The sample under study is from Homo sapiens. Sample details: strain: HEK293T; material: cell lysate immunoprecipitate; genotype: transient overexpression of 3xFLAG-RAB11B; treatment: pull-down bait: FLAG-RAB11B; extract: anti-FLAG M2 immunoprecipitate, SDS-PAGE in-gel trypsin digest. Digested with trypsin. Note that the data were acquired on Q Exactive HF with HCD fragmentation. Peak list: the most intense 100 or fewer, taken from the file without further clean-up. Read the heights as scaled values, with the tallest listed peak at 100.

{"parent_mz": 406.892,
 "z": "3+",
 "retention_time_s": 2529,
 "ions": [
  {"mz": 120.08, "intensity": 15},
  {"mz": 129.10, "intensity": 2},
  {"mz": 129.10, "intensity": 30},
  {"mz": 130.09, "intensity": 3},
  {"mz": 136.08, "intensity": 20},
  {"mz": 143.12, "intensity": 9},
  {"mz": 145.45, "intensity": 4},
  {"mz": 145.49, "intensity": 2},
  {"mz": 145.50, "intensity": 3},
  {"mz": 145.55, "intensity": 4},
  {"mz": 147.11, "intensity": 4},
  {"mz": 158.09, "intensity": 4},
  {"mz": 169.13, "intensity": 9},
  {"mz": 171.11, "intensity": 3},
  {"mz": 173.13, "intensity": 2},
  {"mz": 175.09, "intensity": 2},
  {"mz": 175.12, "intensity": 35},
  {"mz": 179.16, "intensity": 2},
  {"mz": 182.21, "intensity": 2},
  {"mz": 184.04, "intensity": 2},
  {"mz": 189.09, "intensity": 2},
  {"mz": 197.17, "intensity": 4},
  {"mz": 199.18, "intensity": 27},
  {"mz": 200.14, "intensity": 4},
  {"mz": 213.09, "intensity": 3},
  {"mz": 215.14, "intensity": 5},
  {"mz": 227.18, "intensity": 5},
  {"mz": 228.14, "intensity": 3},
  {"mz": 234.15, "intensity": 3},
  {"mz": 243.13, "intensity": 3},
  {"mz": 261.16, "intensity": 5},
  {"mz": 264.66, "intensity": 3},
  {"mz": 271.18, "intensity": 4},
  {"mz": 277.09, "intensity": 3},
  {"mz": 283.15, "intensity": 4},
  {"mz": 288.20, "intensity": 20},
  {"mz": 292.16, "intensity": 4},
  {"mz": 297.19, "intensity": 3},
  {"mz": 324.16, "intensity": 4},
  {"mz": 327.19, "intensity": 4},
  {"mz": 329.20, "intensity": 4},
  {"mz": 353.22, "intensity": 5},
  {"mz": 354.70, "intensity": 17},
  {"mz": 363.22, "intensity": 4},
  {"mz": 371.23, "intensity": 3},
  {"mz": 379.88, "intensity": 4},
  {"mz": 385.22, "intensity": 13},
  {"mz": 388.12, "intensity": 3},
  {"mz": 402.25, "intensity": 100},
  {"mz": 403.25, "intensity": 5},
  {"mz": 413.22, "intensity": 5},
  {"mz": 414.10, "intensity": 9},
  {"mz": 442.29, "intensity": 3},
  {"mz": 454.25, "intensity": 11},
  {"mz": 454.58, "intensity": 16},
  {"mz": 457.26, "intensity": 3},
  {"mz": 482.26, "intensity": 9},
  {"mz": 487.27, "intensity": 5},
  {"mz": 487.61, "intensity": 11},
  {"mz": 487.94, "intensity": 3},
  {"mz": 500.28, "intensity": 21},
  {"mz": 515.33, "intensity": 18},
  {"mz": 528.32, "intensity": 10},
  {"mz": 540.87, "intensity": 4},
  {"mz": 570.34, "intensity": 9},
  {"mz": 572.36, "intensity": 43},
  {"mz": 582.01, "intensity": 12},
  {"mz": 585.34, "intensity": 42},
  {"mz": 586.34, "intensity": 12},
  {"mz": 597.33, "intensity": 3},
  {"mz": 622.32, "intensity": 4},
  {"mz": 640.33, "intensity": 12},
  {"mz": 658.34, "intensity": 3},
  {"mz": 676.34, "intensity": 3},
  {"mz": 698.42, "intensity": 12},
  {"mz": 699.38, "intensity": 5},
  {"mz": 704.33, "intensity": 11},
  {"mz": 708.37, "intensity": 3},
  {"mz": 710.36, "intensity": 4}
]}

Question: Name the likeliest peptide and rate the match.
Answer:
1) KLEEM(+15.99)GLNLR, probability 0.99

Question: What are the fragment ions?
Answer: y1 (175.12) | y2 (288.20) | y3 (402.25) | y4 (515.33) | y5 (572.36) | b3 (371.23) | b4 (500.28) | b5²⁺ (324.16) | b6 (704.33) | y1-NH3 (158.09) | y2-NH3 (271.18) | y3-NH3 (385.22) | b3-H2O (353.22) | b4-H2O (482.26) | b6-CH4SO (640.33) | a6 (676.34) | GL-CO internal (143.12) | GL internal (171.11) | LN-CO internal (200.14) | LE-CO internal (215.14) | LN internal (228.14) | LE internal (243.13) | EM(+15.99) internal (277.09) | y3 13C (403.25)